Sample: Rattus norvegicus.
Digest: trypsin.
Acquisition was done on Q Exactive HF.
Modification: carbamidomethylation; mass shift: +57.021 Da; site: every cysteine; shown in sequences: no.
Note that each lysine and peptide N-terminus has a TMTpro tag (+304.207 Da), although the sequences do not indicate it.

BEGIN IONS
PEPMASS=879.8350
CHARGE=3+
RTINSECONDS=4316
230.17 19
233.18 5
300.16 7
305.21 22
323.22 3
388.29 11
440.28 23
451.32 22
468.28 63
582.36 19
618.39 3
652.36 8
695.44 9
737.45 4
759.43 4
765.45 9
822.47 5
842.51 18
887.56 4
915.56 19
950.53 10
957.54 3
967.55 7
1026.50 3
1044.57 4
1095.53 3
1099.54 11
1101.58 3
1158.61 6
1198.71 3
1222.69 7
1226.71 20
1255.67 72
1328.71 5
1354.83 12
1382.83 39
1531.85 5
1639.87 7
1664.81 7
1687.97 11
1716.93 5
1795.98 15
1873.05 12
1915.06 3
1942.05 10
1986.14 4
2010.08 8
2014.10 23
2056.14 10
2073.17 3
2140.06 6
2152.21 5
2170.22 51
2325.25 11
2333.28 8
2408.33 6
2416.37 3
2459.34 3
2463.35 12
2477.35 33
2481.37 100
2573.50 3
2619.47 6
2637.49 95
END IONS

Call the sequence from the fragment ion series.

Taking the precursor at m/z 879.8350 with its charge of 3+, we get a neutral mass of 2636.483 Da.

y ladder, read from the C-terminal end, beginning with water plus a proton (19.018):
y1 451.32: +432.30 = K(+304.21)
y2 582.36: +131.04 = M
y3 695.44: +113.08 = L/I
y4 842.51: +147.07 = F
y5 957.54: +115.03 = D
y6 1044.57: +87.03 = S
y? 1158.61: +114.04 = possibly N, or G + G
y? 1255.67: +97.06 = P
y? 1687.97: +432.30 = K(+304.21)
y? 1873.05: +185.08 = maybe A + N, or G + Q; order not shown
y? 1986.14: +113.09 = L/I
y? 2073.17: +87.03 = S
y? 2170.22: +97.05 = P
MH+ minus the last y ion: 467.27 = Y with the terminal +304.21

Series: b; read from: N-terminus; start: a proton (1.007):
b1 468.28: +467.27 = Y with the terminal +304.21
b3 652.36: +184.08 = maybe P + S; order not shown
b4 765.45: +113.09 = L/I
b5 822.47: +57.02 = G
b6 950.53: +128.06 = Q
b7 1382.83: +432.30 = K(+304.21)
b? 1795.98: +413.15 = an unresolved gap
b? 2056.14: +260.16 = maybe F + L/I; order not shown
Mass difference, last b ion to MH+ minus H2O: 563.34 = maybe K(+304.21) + M; order not shown

Combined: YPSLGQKP{114.04}SDFLMK. These steps give only the mass of each gap. L is written for L/I.

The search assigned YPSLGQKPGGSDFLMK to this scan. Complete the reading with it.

114.04 = GG (calculated 114.043)
Peptide mass: 2636.482 Da (calculated).

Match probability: 0.99
Assignments:
451.32: y1
582.36: y2
695.44: y3
842.51: y4
957.54: y5
1044.57: y6
1158.61: y8
1255.67: y9
1687.97: y10
1873.05: y12
1986.14: y13
2073.17: y14
2170.22: y15
468.28: b1
652.36: b3
765.45: b4
822.47: b5
950.53: b6
1382.83: b7
1795.98: b12
2056.14: b14
2152.21: y15-H2O
440.28: a1
737.45: a4
1354.83: a7
2637.49: precursor
618.39: internal GQK
915.56: internal PSLGQK
305.21: cleaved tag